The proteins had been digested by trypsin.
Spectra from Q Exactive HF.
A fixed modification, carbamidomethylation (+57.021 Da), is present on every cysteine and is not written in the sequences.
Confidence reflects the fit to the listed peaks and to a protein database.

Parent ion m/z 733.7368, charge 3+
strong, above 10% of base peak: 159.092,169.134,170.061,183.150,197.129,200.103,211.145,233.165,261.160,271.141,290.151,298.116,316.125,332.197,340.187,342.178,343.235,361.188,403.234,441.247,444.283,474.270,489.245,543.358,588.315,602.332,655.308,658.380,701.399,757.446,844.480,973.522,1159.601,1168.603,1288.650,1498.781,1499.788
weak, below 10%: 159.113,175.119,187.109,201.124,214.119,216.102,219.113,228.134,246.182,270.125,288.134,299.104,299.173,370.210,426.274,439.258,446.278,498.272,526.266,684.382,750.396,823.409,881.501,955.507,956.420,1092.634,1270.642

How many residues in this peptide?
It has 20 residues.

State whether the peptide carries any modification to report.
No, none.

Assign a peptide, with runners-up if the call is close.
1) IFAAAKVPIEWESVDVTPVK (prob. 99%)

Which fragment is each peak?
343.235 y3, 159.092 W immonium, 844.480 y8, 183.150 internal PI-CO, 233.165 a2, 444.283 y4, 658.380 y6, 340.187 internal PIE, 261.160 b2, 211.145 internal PI, 1159.601 y10, 973.522 y9, 332.197 b3, 169.134 internal VP-CO, 757.446 y7, 1499.788 y13 M+1, 361.188 internal FAAA, 197.129 internal VP, 1288.650 y11, 1498.781 y13, 474.270 b5, 290.151 internal FAA, 403.234 b4, 655.308 internal PIEWE, 526.266 internal PIEW, 246.182 y2, 201.124 internal VT, 219.113 internal FA, 955.507 y9-H2O, 214.119 internal AAA, 159.113 internal SV-CO, 446.278 a5, 1270.642 y11-H2O, 426.274 y4-H2O, 187.109 internal SV, 439.258 internal VPIE